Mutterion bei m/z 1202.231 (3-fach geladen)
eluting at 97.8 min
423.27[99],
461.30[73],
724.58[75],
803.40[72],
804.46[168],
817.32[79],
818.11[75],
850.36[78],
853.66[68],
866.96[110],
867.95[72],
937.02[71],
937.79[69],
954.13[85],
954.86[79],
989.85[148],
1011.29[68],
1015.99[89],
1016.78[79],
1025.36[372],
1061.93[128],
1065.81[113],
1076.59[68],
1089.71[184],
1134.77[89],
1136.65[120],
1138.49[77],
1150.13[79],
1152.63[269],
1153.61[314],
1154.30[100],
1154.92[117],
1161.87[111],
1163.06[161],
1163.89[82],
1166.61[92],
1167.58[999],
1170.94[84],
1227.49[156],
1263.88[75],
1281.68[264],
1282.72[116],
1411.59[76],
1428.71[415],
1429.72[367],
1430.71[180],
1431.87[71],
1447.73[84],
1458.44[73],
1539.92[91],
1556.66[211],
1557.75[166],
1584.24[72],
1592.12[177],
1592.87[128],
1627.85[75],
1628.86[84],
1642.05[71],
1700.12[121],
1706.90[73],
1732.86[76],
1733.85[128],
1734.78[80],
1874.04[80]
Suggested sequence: HGLDNYRGYSLGNWVC[+71.0371]AAKFESNFNTQATNR, probability 90%
PTMs: propionamide on C16
Elemental formula: C157H230N48O49S
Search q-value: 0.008
Source protein: Lysozyme C (LYZ, P00698)
Residues: 33-63
Protein's organism: Gallus gallus
Measured neutral mass: 3603.671 Da
Order not shown by the fragments: H1-D4, N5-Y9, S10-G12, W14-V15, S22-F24, T26-Q27, A28-R31
Fragment matches: 1428.71: y12 | 1025.36: b18(2+) | 1429.72: y12 M+1 | 1153.61: b20-H2O(2+) | 1152.63: y10 | 1281.68: y11 | 1556.66: y13 | 1592.12: y27(2+) | 804.46: y7 | 1557.75: y13 M+1 | 1227.49: b21(2+) | 989.85: b17(2+) | 1061.93: y27(3+) | 1136.65: y19(2+) | 1282.72: y11 M+1 | 866.96: b15(2+) | 423.27: b4 | 1015.99: b18-H2O(2+) | 954.13: b16(2+) | 1628.86: y14 M+1 | 1447.73: b13 | 1411.59: y12-NH3 | 1732.86: b15 | 1627.85: y14 | 724.58: b13(2+) | 1706.90: b30-H2O(2+) | 1458.44: b25(2+) | 461.30: y4 | 937.02: y16(2+) | 1076.59: b9

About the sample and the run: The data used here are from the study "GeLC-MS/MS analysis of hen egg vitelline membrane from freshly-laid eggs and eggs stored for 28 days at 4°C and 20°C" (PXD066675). This one is from Gallus gallus. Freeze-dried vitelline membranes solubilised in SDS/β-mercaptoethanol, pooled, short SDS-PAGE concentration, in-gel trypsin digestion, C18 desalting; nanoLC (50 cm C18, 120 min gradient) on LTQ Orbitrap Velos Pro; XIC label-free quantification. Digestion enzyme: trypsin. Spectra were acquired on LTQ Orbitrap Velos. MS2 resolution: low (0.5 m/z tolerance).